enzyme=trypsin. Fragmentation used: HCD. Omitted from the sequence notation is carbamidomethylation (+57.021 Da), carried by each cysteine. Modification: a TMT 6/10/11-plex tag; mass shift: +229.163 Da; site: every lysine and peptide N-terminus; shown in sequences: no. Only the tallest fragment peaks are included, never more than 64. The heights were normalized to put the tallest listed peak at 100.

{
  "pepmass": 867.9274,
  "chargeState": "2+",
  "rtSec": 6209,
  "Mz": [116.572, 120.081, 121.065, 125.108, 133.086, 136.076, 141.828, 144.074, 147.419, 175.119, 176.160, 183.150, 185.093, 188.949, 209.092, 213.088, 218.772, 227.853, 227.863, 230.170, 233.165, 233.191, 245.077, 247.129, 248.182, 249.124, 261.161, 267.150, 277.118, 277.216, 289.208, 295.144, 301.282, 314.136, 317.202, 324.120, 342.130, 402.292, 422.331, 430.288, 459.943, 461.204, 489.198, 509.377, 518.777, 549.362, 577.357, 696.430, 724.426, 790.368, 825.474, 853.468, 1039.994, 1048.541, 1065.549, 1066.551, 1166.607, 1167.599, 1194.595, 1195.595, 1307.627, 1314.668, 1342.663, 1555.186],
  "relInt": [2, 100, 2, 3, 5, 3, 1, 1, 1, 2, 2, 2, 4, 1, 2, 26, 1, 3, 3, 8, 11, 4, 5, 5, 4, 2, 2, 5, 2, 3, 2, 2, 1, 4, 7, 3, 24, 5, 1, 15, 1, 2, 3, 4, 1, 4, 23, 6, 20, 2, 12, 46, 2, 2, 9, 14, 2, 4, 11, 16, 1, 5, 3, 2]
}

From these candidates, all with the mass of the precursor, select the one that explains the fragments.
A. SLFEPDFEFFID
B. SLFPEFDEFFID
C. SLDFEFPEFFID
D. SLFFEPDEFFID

D
Totals of matched b and y ions: 6 for A, 6 for B, 5 for C and 8 for D.

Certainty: 0.99
Explained peaks: 120.08 [Imm-F] | 185.09 [int PD-CO] | 213.09 [int PD] | 230.17 [intact tag] | 233.17 [int LF-CO] | 245.08 [int DE] | 247.13 [y2] | 249.12 [int FE-CO] | 261.16 [int LF] | 267.15 [int FF-CO] | 277.12 [int FE] | 289.21 [a1] | 295.14 [int FF] | 317.20 [b1] | 324.12 [int EPD-H2O] | 342.13 [int EPD] | 402.29 [a2] | 430.29 [b2] | 489.20 [int FEPD] | 549.36 [a3] | 577.36 [b3] | 696.43 [a4] | 724.43 [b4] | 825.47 [a5] | 853.47 [b5] | 1065.55 [b7] | 1194.60 [b8] | 1195.60 [b8 13C]